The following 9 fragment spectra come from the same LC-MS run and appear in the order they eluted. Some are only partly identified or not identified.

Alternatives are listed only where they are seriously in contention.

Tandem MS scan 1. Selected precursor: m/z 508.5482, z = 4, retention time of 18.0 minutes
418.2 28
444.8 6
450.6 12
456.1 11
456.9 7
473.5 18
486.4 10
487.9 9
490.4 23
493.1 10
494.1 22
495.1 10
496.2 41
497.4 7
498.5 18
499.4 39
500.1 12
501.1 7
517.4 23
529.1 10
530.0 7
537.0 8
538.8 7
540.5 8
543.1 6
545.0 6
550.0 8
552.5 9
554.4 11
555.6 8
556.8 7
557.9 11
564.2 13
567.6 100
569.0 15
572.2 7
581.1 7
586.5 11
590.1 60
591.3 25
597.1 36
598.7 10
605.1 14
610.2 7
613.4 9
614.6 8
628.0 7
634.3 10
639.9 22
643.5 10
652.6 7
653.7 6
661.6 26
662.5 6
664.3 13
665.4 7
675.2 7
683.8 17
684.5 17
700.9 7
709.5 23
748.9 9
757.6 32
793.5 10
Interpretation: IKENKPAKLTNEFVASLK via the M+1 peak (70%); else IKEN[+0.9840]KPAKLTNEFVASLK (15%)
A deamidated peptide is hard to tell from a heavier isotope of the unmodified one.
Organism: Mesomycoplasma hyopneumoniae
Fragment annotation for the first candidate: 418.2 -> y4 | 517.4 -> y5 | 597.1 -> y16(3+) | 613.4 -> b5 | 664.3 -> y6 | 665.4 -> y6 isotope | 709.5 -> y13(2+) | 757.6 -> b13(2+) | 793.5 -> y7

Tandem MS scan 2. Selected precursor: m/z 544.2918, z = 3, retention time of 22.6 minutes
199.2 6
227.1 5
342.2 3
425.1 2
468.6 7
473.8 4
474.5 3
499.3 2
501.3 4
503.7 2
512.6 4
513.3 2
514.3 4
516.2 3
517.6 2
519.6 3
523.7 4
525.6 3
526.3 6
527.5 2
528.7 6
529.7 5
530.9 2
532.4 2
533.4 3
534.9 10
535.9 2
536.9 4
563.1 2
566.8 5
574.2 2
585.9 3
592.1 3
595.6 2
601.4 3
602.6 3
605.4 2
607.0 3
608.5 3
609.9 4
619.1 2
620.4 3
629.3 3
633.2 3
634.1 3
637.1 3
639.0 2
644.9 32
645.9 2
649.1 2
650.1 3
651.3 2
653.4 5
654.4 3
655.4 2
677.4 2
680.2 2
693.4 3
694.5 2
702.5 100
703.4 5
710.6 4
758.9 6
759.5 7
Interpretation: LLDPNERANFLAEK via the M+1 peak (80%)
Fragment annotation: 227.1 -> b2 | 342.2 -> b3 | 644.9 -> y11(2+) | 702.5 -> y12(2+)

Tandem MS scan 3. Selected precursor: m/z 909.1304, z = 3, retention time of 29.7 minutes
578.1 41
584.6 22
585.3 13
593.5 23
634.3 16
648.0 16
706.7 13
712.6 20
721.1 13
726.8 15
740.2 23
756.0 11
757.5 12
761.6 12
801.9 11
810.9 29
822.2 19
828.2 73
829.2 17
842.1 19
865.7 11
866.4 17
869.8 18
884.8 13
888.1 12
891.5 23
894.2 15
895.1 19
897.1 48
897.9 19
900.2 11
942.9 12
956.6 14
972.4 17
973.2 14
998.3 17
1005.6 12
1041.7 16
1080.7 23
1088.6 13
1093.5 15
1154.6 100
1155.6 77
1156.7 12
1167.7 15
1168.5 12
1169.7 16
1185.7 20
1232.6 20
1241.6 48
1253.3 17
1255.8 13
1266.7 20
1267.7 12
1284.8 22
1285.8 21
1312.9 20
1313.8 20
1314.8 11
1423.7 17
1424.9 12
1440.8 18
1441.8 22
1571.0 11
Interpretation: ENPNFARENLVQGTPTSLFYKN[+0.9840]GK (80%)
Fragment annotation: 585.3 -> b5-NH3 | 593.5 -> b10(2+) | 757.5 -> y6 | 1155.6 -> y10 | 1156.7 -> y10 isotope | 1167.7 -> b10-H2O | 1168.5 -> b10-H2O isotope | 1185.7 -> b10 | 1241.6 -> y22(2+) | 1284.8 -> b11 | 1285.8 -> b11 isotope | 1441.8 -> y13

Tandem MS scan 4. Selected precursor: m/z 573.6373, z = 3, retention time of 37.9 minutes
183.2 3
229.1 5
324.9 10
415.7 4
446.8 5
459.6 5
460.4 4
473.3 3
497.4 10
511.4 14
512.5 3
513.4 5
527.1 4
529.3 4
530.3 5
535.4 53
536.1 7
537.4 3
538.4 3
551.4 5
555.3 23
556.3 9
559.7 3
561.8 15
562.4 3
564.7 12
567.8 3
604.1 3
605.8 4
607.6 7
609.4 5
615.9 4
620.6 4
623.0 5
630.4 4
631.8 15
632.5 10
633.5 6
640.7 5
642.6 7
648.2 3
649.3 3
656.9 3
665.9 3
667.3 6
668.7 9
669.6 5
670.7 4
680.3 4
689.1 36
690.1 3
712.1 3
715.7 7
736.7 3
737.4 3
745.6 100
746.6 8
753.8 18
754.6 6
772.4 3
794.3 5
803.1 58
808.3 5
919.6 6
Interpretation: LDLNQIEEDGIFRR via the M+1 peak (98%)
Intensity explained: 48%
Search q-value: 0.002
Organism: Mesomycoplasma hyopneumoniae
Fragment annotation: 229.1 -> b2 | 324.9 -> y5(2+) | 446.8 -> y7(2+) | 497.4 -> y12(3+) | 511.4 -> y8(2+) | 555.3 -> b10-H2O(2+) | 564.7 -> b10(2+) | 631.8 -> y10(2+) | 689.1 -> y11(2+) | 745.6 -> y12(2+) | 772.4 -> b13(2+) | 803.1 -> y13(2+)

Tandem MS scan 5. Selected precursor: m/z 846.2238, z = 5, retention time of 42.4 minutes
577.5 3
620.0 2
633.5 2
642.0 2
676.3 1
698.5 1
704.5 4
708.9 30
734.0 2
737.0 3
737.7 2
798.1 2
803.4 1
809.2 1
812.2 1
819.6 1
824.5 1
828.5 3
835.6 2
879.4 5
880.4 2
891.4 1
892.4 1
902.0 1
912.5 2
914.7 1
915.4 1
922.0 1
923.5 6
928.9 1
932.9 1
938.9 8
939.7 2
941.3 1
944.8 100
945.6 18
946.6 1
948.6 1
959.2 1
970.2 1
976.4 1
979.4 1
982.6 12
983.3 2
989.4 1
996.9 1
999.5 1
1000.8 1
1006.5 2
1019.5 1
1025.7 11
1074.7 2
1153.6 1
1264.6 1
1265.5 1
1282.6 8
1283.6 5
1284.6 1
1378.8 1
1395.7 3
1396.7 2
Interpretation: IGLYNDSENFEIPVDELNHAQFDVLDTHPMM[+15.9949]RPKPK via the M+1 peak (45%); else IGLYNDSENFEIPVDELNHAQFDVLDTHPM[+15.9949]MRPKPK via the M+1 peak (35%); else IGLYNDSENFEIPVDELN[+0.9840]HAQFDVLDTHPM[+15.9949]MRPKPK (5%)
Organism: Mesomycoplasma hyopneumoniae
Fragment annotation for the first candidate: 879.4 -> y22(3+) | 944.8 -> y24(3+) | 982.6 -> y8-H2O or y25(3+) | 1006.5 -> b9 | 1025.7 -> y26(3+) | 1282.6 -> b11 | 1283.6 -> b11 isotope | 1395.7 -> b12 | 1396.7 -> b12 isotope

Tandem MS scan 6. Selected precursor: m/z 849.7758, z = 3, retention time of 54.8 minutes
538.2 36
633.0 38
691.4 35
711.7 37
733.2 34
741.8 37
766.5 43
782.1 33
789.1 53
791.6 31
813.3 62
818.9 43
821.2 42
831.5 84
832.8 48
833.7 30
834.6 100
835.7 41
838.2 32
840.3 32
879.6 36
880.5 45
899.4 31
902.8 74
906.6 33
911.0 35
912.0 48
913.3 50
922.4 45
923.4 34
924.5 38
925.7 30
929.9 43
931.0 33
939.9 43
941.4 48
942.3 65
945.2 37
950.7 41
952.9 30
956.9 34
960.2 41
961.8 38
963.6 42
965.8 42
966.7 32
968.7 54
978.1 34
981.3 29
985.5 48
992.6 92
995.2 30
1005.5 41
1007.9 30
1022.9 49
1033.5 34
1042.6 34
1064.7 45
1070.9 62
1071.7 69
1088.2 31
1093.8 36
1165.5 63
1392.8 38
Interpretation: ANSDKIALNNIGAVTNALDLMMEK via the M+1 peak (35%); else ANSDKIALN[+0.9840]NIGAVTNALDLMMEK (25%); else ANSDKIALNN[+0.9840]IGAVTNALDLMMEK (25%)
A deamidated peptide is hard to tell from a heavier isotope of the unmodified one.
Organism: Mesomycoplasma hyopneumoniae
Fragment annotation for the first candidate: 538.2 -> y4 | 691.4 -> b14(2+) | 766.5 -> y6 | 834.6 -> b17(2+) | 879.6 -> y7 | 950.7 -> y8 | 1005.5 -> b20(2+) | 1064.7 -> y9 | 1070.9 -> b21(2+) | 1165.5 -> y10 | 1392.8 -> y13

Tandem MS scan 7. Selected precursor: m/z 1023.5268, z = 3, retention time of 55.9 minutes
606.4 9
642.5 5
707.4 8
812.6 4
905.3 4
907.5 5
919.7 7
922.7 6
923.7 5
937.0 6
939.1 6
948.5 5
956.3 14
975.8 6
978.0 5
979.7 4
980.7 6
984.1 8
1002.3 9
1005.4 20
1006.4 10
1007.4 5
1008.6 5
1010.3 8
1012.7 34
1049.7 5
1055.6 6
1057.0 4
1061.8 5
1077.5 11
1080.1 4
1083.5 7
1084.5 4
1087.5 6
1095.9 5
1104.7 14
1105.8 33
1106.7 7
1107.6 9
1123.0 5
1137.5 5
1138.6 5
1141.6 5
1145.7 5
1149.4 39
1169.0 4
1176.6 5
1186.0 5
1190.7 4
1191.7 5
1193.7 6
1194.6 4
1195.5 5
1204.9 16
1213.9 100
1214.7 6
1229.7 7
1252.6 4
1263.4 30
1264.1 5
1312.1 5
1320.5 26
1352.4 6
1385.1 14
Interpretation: VSLENVESGEIQTFQIVSSIDADPFKSK via the M+1 peak (30%); else VSLENVESGEIQTFQ[+0.9840]IVSSIDADPFKSK (25%); else VSLENVESGEIQ[+0.9840]TFQIVSSIDADPFKSK (25%); else VSLEN[+0.9840]VESGEIQTFQIVSSIDADPFKSK (5%)
A deamidated peptide is hard to tell from a heavier isotope of the unmodified one.
Organism: Mesomycoplasma hyopneumoniae
Fragment annotation for the first candidate: 606.4 -> y5 | 642.5 -> b6 | 907.5 -> y8 | 956.3 -> y17(2+) | 1012.7 -> y18(2+) | 1077.5 -> y19(2+) | 1105.8 -> y20(2+) | 1107.6 -> y10 | 1149.4 -> y21(2+) | 1176.6 -> y11-H2O | 1204.9 -> y22-H2O(2+) | 1213.9 -> y22(2+) | 1263.4 -> y23(2+) | 1320.5 -> y24(2+) | 1385.1 -> y25(2+)

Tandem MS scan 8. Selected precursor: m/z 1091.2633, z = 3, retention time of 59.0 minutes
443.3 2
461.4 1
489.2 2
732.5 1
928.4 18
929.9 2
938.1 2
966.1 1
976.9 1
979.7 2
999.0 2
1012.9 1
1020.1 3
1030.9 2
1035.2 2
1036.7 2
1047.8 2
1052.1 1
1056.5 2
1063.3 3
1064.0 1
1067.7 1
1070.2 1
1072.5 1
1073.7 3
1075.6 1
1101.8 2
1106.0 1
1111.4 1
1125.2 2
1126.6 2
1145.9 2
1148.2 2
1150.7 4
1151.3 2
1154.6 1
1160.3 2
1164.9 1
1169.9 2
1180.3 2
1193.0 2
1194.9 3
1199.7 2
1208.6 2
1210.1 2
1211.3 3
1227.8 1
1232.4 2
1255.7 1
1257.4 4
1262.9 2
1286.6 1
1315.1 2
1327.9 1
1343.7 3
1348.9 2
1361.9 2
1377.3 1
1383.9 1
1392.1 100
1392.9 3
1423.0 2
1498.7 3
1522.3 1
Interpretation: EM[+15.9949]VIPGDNVDLTVELIAPIAVEQGTKFSIR via the M+1 peak (45%); else EM[+15.9949]VIPGDN[+0.9840]VDLTVELIAPIAVEQGTKFSIR (35%)
A deamidated peptide is hard to tell from a heavier isotope of the unmodified one.
Fragment annotation for the first candidate: 489.2 -> b4 | 928.4 -> y26(3+) | 1150.7 -> y21(2+) | 1199.7 -> b11 | 1257.4 -> y23(2+) | 1343.7 -> y25(2+) | 1392.1 -> y26(2+) | 1498.7 -> y14-H2O

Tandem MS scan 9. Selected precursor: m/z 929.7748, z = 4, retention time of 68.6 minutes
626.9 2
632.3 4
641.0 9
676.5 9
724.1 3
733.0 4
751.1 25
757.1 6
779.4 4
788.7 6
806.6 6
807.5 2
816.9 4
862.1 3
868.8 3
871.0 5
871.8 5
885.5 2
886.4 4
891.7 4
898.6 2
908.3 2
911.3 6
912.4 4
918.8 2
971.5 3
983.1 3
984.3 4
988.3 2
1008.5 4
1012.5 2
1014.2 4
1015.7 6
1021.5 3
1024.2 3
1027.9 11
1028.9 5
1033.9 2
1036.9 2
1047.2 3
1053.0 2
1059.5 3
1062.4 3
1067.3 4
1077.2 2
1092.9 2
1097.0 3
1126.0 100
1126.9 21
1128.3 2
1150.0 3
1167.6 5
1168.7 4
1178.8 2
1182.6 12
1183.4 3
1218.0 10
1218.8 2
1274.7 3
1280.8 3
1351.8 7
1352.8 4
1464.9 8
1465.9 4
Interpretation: VGM[+15.9949]SQLFTTEGIAIPVSIIEVPENIVTKIITKEK via the M+2 peak (75%); else VGM[+15.9949]SQLFTTEGIAIPVSIIEVPEN[+0.9840]IVTKIITKEK via the M+1 peak (15%)
A deamidated peptide is hard to tell from a heavier isotope of the unmodified one.
Organism: Mesomycoplasma hyopneumoniae
Fragment annotation for the first candidate: 632.3 -> b6 | 641.0 -> b12(2+) | 676.5 -> b13(2+) | 751.1 -> y20(3+) | 779.4 -> b7 | 984.3 -> y17(2+) | 1027.9 -> y18(2+) | 1077.2 -> y19(2+) | 1126.0 -> y20(2+) | 1167.6 -> b11 | 1168.7 -> b11 isotope | 1182.6 -> y21(2+) | 1218.0 -> y22(2+) | 1280.8 -> b12 | 1351.8 -> b13 | 1352.8 -> b13 isotope | 1464.9 -> b14 | 1465.9 -> b14 isotope

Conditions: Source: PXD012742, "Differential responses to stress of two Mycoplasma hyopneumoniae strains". The study covers Mesomycoplasma hyopneumoniae J and Mesomycoplasma hyopneumoniae 7448. Protein extracts TCA-acetone precipitated, urea solubilised, reduced, alkylated, trypsin digested, HLB desalted; nanoLC on PepMap C18 with Orbitrap Elite data-dependent top-15 MS/MS, two technical replicates per biological replicate. Recorded for this sample: strain: 7448; treatment: control (no stress). Enzyme: trypsin. Acquisition details: instrument LTQ Orbitrap Elite, fragmentation CID. The fragment scans are low resolution (about ±0.5 m/z).